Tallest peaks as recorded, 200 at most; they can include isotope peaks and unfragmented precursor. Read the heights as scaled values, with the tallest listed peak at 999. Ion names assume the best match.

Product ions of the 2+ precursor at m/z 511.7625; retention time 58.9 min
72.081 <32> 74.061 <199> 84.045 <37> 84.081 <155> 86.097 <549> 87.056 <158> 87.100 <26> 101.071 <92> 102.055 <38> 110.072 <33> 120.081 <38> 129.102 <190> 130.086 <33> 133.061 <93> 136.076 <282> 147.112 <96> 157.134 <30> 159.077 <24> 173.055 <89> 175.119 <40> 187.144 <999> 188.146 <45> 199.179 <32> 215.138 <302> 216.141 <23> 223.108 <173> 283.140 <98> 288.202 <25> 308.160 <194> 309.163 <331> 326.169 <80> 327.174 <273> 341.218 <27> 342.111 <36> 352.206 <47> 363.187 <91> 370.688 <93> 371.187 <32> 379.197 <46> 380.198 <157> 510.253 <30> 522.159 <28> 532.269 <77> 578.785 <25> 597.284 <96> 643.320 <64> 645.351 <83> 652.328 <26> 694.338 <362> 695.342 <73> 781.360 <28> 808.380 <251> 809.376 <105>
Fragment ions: {"74.061": "a1", "84.045": "Imm-E-H2O", "84.081": "Imm-K-NH3", "86.097": "Imm-L/I", "87.056": "Imm-N", "87.100": "Imm-L/I iso1", "102.055": "Imm-E", "120.081": "Imm-F", "129.102": "y1-H2O", "130.086": "y1-NH3", "147.112": "y1", "187.144": "a2", "188.146": "a2 iso1", "215.138": "b2", "216.141": "b2 iso1", "363.187": "y3", "597.284": "y5", "694.338": "y6", "695.342": "y6 iso1", "808.380": "y7"}
Sequence: TLNPSFSEK
Posterior probability: 99%
Calculated mass: 1021.5080 Da | Error: +2.4 ppm | Bond coverage: 5 of 8 | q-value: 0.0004 | From protein: Mitochondrial import receptor subunit TOM40 (TOM40, P23644) | Location: 182-190 | Measured neutral mass: 1021.510 Da

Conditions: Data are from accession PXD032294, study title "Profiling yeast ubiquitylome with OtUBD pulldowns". Source organism: Saccharomyces cerevisiae. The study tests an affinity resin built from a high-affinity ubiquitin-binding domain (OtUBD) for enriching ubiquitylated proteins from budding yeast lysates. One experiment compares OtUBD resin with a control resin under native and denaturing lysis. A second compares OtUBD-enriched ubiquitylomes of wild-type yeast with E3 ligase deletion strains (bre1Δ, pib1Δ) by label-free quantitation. Experimental condition: material: whole cell lysate, affinity pulldown eluate; medium: YPD; time: mid-exponential phase. Digestion was done with trypsin. Measured on Q Exactive.